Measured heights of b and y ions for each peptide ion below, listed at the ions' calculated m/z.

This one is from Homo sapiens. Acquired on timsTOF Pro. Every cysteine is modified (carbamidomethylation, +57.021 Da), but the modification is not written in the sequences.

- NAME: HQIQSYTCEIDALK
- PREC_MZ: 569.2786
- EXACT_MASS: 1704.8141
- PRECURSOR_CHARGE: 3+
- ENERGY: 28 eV
peak_mz  RA  Ion
266.125  100  b2+
331.234  62  y3+
379.209  89  b3+
424.713  84  y7++
429.709  94  b7++
446.261  58  y4+
507.267  91  b4+
559.345  36  y5+
594.299  48  b5+
688.388  83  y6+
757.363  72  b6+
848.418  82  y7+
949.466  45  y8+
1147.484  6  b9+

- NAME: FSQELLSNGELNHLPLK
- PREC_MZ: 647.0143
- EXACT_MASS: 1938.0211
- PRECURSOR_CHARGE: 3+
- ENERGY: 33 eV
peak_mz  RA  Ion
260.197  66  y2+
357.250  61  y3+
470.334  57  y4+
492.209  54  b4+
607.393  67  y5+
611.333  73  y11++
667.875  62  y12++
718.377  49  b6+
721.436  36  y6+
724.417  75  y13++
735.355  56  b13++
788.938  67  y14++
834.520  42  y7+
896.965  100  b16++
976.473  68  b9+

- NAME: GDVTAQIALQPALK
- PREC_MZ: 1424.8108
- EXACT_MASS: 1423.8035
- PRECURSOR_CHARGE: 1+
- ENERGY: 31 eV
peak_mz  RA  Ion
428.287  100  y4+
556.345  92  y5+
669.429  75  y6+
756.389  82  b8+
869.473  40  b9+
997.531  48  b10+

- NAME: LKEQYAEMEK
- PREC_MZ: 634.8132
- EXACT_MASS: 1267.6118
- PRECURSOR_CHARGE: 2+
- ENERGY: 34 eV
peak_mz  RA  Ion
371.229  92  b3+
407.196  29  y3+
536.238  48  y4+
607.276  81  y5+
770.339  87  y6+
898.398  38  y7+
1027.440  100  y8+
1155.535  18  y9+

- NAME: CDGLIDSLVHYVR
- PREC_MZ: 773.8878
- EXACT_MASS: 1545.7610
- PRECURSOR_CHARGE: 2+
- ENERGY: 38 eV
peak_mz  RA  Ion
276.065  72  b2+
333.086  48  b3+
437.251  53  y3+
446.170  100  b4+
559.254  56  b5+
574.310  61  y4+
673.378  80  y5+
786.462  58  y6+
873.494  64  y7+
988.521  39  y8+
1101.605  39  y9+
1271.711  29  y11+
1273.588  7  b11+
1386.738  49  y12+

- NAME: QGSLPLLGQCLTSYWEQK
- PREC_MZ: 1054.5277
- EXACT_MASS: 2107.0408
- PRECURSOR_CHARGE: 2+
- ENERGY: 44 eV
peak_mz  RA  Ion
483.256  49  b5+
590.293  52  y4+
596.340  69  b6+
709.424  39  b7+
753.357  63  y5+
941.436  64  y7+
1054.520  94  y8+
1054.535  100  b10+
1342.610  88  y10+
1399.631  47  y11+

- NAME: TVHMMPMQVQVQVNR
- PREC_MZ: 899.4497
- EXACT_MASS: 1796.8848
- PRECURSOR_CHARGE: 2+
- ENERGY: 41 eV
peak_mz  RA  Ion
289.162  6  y2+
338.182  71  b3+
388.230  6  y3+
469.223  84  b4+
516.289  3  y4+
600.263  36  b5+
615.357  13  y5+
697.316  7  b6+
743.416  20  y6+
828.357  13  b7+
842.484  21  y7+
956.415  9  b8+
970.543  5  y8+
1055.484  4  b9+
1101.583  6  y9+
1183.542  4  b10+
1198.636  100  y10+
1282.610  8  b11+
1329.677  19  y11+
1410.669  3  b12+
1460.717  11  y12+
1509.737  8  b13+
1597.776  2  y13+
1623.780  2  b14+

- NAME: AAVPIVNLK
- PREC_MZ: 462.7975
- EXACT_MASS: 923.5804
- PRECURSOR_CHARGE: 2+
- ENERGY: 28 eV
peak_mz  RA  Ion
260.197  89  y2+
374.240  31  y3+
473.308  42  y4+
586.392  32  y5+
683.445  100  y6+
782.513  12  y7+
853.551  27  y8+

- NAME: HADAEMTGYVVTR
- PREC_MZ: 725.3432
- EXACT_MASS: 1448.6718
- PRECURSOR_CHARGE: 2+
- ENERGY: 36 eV
peak_mz  RA  Ion
324.130  54  b3+
395.167  69  b4+
474.303  100  y4+
524.210  36  b5+
637.367  72  y5+
655.250  80  b6+
694.388  15  y6+
756.298  72  b7+
795.436  69  y7+
813.320  42  b8+
926.476  64  y8+
976.383  63  b9+
1055.519  45  y9+
1075.451  61  b10+
1126.556  8  y10+
1241.583  46  y11+
1312.620  98  y12+

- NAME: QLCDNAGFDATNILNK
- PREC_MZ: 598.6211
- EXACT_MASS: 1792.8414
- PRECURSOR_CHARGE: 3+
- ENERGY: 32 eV
peak_mz  RA  Ion
242.150  67  b2+
374.240  83  y3+
402.181  61  b3+
487.324  35  y4+
517.208  46  b4+
601.367  44  y5+
631.250  66  b5+
702.288  68  b6+
702.414  56  y6+
759.309  100  b7+
773.452  66  y7+
888.479  84  y8+
906.377  63  b8+
1035.547  39  y9+

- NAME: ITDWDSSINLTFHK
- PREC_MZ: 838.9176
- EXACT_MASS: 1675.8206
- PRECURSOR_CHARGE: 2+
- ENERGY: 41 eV
peak_mz  RA  Ion
284.172  85  y2+
431.240  54  y3+
532.288  83  y4+
631.272  64  b5+
759.415  31  y6+
872.499  19  y7+
959.531  54  y8+
1046.563  8  y9+
1145.547  51  b10+
1161.590  100  y10+
1347.669  32  y11+
1462.696  73  y12+

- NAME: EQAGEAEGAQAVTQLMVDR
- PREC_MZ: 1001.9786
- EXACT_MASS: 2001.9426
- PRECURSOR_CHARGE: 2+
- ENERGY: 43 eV
peak_mz  RA  Ion
515.210  56  b5+
520.255  64  y4+
586.247  83  b6+
633.339  48  y5+
715.289  54  b7+
761.397  48  y6+
772.311  48  b8+
843.348  88  b9+
862.445  62  y7+
961.514  30  y8+
971.406  30  b10+
1032.551  70  y9+
1042.444  48  b11+
1141.512  89  b12+
1160.609  100  y10+
1231.646  49  y11+
1288.668  62  y12+
1417.710  38  y13+
1483.702  24  b15+
1488.748  47  y14+